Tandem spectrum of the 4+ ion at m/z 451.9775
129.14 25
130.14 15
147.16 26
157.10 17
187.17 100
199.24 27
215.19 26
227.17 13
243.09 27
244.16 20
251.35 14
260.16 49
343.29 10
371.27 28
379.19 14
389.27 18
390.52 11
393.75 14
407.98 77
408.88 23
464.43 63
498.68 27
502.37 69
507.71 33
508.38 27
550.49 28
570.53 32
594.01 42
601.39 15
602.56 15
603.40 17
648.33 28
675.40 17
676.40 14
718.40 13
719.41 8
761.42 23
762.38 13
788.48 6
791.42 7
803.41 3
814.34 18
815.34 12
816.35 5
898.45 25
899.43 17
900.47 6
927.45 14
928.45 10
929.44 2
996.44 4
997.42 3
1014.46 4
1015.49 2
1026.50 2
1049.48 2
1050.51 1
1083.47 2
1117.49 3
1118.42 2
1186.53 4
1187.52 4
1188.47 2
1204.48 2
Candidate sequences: {"HFRDEELSCSVLELK": "99%"}
Precursor mass error: -0.9 ppm
Backbone bonds with an ion: 10 of 14
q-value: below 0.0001
Measured neutral mass: 1803.881 Da
Assignments:
129.14,y1-H2O
147.16,y1
260.16,y2
343.29,b5++
371.27,y3-H2O
389.27,y3
407.98,b6++
464.43,b7++
502.37,y4
507.71,b8++ or y13+++
550.49,b9-H2O++
594.01,b10-H2O++
601.39,y5
791.42,y7
814.34,b6
815.34,b6 isotope
927.45,b7
928.45,b7 isotope
996.44,b8-H2O
1014.46,b8
1015.49,b8 isotope
1117.49,b9
1118.42,b9 isotope
1186.53,b10-H2O
1204.48,b10

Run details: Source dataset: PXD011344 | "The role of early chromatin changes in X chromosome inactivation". The sample was taken from Mus musculus. Sample conditions: strain: TX1072 female embryonic stem cell line or derived clone; material: embryonic stem cell nuclear extract; extract: anti-FLAG immunoprecipitation, on-bead digest. Cleaved with trypsin. Fragmentation: HCD; instrument: Orbitrap Fusion. Expect fragment mass errors of up to 0.5 m/z.